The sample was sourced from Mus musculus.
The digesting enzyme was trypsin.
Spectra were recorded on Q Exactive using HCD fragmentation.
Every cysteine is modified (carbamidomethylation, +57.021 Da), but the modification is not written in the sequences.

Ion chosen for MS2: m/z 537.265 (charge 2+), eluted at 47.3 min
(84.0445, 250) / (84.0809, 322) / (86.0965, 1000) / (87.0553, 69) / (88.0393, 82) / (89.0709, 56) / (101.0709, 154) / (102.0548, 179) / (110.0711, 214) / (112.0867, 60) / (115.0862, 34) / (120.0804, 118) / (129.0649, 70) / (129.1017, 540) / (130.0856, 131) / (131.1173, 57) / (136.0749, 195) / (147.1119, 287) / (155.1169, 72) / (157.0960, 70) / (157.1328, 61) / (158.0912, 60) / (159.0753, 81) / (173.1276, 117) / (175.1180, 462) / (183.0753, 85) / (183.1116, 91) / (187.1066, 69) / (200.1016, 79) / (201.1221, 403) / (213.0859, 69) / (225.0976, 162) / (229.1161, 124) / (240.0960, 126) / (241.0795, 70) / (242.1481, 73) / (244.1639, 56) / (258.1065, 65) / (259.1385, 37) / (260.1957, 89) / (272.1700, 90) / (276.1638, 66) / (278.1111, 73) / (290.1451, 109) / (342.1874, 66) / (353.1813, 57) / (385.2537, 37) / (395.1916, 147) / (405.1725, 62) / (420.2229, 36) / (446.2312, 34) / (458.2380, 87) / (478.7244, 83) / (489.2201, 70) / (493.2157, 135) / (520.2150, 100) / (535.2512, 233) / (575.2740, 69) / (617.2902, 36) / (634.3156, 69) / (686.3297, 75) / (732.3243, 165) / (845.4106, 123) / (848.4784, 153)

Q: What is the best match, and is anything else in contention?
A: DIIDEQGQR (high)

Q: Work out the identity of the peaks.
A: 84.0445 -> immonium E-18, 86.0965 -> immonium L/I, 88.0393 -> a(1), 101.0709 -> immonium Q, 102.0548 -> immonium E, 112.0867 -> immonium R-17, 158.0912 -> y(1)-17, 175.1180 -> y(1), 201.1221 -> a(2), 229.1161 -> b(2), 342.1874 -> y(3)-18, 617.2902 -> y(5), 732.3243 -> y(6), 845.4106 -> y(7)